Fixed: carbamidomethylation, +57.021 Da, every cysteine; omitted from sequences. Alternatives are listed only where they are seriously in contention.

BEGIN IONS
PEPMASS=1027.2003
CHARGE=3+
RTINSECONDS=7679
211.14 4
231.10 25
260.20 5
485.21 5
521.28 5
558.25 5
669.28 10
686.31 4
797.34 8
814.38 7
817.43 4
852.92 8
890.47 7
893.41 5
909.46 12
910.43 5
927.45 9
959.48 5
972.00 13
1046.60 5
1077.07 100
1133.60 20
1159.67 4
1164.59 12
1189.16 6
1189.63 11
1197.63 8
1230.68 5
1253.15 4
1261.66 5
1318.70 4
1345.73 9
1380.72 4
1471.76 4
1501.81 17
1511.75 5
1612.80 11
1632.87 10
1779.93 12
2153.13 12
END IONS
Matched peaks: y2 = 260.20, y9 = 1046.60, y10 = 1159.67, y12 = 1345.73, y14 = 1501.81, y15 = 1632.87, y16 = 1779.93, y16 2+ = 890.47, y17 2+ = 972.00, y19 = 2153.13, y19 2+ = 1077.07, y20 2+ = 1133.60, y21 2+ = 1197.63, y22 2+ = 1261.66, y23 2+ = 1318.70, b2 = 231.10, b5 = 558.25, b6 = 686.31, b8 = 927.45, y22-NH3 2+ = 1253.15, b6-NH3 = 669.28, b7-NH3 = 797.34, b8-NH3 = 910.43, int. IP = 211.14, int. NNQQ = 485.21, int. PLYF = 521.28
Call: TEVNNQQIPLYFMGVDALTAERDTLLK 99%
PTMs: none
Formula: C136H219N35O44S
Intensity explained: 76%
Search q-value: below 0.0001
Protein: Chain-length determining protein (PA0938, Q9I520)
Residues: 282-308
Observed mass: 3078.579 Da

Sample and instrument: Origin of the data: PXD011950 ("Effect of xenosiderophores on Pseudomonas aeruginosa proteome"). Species sampled: Pseudomonas aeruginosa PAO1. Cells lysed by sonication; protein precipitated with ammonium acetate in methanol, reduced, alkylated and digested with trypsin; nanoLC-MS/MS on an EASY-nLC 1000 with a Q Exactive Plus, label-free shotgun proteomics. The proteins had been digested by trypsin.